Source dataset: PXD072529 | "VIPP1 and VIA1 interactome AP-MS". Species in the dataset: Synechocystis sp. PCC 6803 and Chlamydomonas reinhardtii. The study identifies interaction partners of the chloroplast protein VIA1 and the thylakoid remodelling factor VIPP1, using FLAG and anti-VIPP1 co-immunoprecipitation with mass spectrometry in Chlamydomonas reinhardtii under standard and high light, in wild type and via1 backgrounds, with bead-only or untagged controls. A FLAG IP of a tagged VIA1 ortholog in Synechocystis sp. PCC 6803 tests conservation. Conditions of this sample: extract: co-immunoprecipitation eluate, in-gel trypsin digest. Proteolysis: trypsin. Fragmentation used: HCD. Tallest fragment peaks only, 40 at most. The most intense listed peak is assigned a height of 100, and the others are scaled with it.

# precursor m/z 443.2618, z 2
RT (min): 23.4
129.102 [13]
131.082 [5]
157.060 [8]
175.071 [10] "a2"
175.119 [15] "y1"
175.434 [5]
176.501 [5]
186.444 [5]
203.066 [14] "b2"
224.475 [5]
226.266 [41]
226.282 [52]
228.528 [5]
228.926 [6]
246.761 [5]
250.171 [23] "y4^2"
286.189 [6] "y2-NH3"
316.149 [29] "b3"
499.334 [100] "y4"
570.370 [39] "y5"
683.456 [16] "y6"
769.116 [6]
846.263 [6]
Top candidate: SDLAPVKR [confident, 99%]
PTMs: none | Formula: C38H68N12O12 | Monoisotopic mass: 884.5080 Da | Mass error: +1.2 ppm | Source protein: Uncharacterized protein (CHLRE_13g581600v5, A8HTX7) | Order taken from the database: S1-D2, P5-K7